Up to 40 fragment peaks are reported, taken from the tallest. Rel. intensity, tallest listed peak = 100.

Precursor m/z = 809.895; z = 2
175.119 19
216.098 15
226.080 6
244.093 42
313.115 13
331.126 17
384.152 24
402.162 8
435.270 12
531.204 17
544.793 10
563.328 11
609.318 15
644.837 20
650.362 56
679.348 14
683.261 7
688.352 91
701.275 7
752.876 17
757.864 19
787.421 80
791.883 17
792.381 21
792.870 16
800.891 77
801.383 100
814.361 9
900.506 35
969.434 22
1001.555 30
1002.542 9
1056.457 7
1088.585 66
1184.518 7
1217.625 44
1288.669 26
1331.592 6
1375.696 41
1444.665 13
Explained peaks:
- 801.38: precursor-NH3 2+
- 688.35: y(12) 2+
- 787.42: y(6)
- 800.89: precursor-H2O 2+
- 1088.59: y(9)
- 650.36: y(5)
- 1217.63: y(10)
- 244.09: b(2)
- 1375.70: y(12)
- 900.51: y(7)
- 1001.56: y(8)
- 1288.67: y(11)
- 384.15: b(4)-H2O
- 969.43: b(9)
- 644.84: y(11) 2+
- 175.12: y(1)
- 531.20: b(5)
- 752.88: y(13) 2+
- 331.13: b(3)
- 216.10: a(2)
- 609.32: y(10) 2+
- 679.35: y(12)-H2O 2+
- 313.12: b(3)-H2O
- 1444.67: b(13)
- 435.27: y(3)
- 563.33: y(4)
- 544.79: y(9) 2+
- 814.36: b(8)-H2O
- 402.16: b(4)
- 701.28: b(7)-H2O
- 1184.52: b(11)
- 1056.46: b(10)
- 226.08: b(2)-H2O
- 1331.59: b(12)
ID: NESAESTLHSQFIR (secure)
Modified residues: none; Matched intensity: 92%; Cleavages seen: 13 of 13; Observed mass: 1617.775 Da

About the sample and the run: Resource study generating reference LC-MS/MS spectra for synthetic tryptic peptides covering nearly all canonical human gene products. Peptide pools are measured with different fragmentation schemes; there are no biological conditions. Fragmentation | HCD. Sample: chemically synthesised peptides.